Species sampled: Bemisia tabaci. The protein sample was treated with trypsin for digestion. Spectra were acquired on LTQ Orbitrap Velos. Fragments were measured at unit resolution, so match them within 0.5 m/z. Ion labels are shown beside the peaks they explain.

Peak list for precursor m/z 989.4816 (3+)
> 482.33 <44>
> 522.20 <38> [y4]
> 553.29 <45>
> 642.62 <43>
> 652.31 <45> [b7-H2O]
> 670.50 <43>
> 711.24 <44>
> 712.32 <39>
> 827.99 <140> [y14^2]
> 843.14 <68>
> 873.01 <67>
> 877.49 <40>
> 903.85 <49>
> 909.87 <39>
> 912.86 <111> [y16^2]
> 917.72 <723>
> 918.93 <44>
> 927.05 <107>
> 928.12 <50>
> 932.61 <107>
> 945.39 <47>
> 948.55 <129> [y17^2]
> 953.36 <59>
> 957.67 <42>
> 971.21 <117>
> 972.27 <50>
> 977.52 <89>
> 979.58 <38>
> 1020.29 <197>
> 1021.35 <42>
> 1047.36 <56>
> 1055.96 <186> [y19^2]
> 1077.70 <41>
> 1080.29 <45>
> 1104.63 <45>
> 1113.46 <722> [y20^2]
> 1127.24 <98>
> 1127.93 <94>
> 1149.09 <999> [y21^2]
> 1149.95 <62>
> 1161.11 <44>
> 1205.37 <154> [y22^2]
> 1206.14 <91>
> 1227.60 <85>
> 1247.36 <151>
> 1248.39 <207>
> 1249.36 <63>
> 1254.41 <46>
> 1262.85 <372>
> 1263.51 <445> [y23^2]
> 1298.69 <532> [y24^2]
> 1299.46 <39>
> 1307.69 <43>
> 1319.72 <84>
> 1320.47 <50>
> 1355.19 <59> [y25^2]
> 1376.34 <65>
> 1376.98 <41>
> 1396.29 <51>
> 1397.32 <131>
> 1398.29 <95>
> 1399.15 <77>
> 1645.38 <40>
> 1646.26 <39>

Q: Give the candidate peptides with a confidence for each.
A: VASLADLADQSAAVSVEEDNSEKDAYLR
Est. probability: 99%